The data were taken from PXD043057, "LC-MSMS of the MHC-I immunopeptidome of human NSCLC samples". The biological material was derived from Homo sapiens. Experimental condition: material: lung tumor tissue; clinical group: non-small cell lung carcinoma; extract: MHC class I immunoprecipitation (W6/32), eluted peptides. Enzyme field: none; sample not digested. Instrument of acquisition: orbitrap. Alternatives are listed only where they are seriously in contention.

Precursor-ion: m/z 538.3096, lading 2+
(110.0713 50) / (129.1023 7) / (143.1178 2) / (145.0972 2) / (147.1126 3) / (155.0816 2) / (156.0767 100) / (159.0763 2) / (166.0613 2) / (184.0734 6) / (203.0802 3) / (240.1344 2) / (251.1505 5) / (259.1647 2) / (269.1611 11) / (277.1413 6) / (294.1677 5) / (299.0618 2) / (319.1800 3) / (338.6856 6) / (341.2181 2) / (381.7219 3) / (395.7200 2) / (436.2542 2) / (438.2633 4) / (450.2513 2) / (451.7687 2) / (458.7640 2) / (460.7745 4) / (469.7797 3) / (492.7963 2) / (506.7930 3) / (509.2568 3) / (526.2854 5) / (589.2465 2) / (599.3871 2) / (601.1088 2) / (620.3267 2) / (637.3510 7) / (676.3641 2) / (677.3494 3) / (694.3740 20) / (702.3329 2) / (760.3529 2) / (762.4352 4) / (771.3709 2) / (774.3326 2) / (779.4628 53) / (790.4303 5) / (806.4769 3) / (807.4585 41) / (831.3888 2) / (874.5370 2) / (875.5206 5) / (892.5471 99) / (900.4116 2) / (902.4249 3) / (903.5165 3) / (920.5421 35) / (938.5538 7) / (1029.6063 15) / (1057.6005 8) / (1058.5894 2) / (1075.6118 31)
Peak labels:
156.0767 y1+ +H
269.1611 y2+ +L
938.5538 y8+
469.7797 y8++
294.1677 b2+ +HR
509.2568 b4+ +SQ
637.3510 b5+ +K
319.1800 b5++
694.3740 b6+ +G
807.4585 b7+ +L
920.5421 b8+ +L
460.7745 b8++
251.1505 y2-H2O+
277.1413 b2-NH3+
620.3267 b5-NH3+
676.3641 b6-H2O+
677.3494 b6-NH3+
338.6856 b6-H2O++
790.4303 b7-NH3+
395.7200 b7-NH3++
903.5165 b8-NH3+
451.7687 b8-H2O++
779.4628 a7+
892.5471 a8+
1075.6118 precursor+
110.0713 H immonium
Proposed sequence: HRSQKGLLH
Match confidence: 99%
Modified residues: none
Elemental formula: C46H78N18O12
Calculated monoisotopic mass: 1074.6047 Da
Error: -0.0 ppm
Matched intensity: 81%
From protein: HLA class II histocompatibility antigen, DQ beta 1 chain (HLA-DQB1, P01920)
Organism: Homo sapiens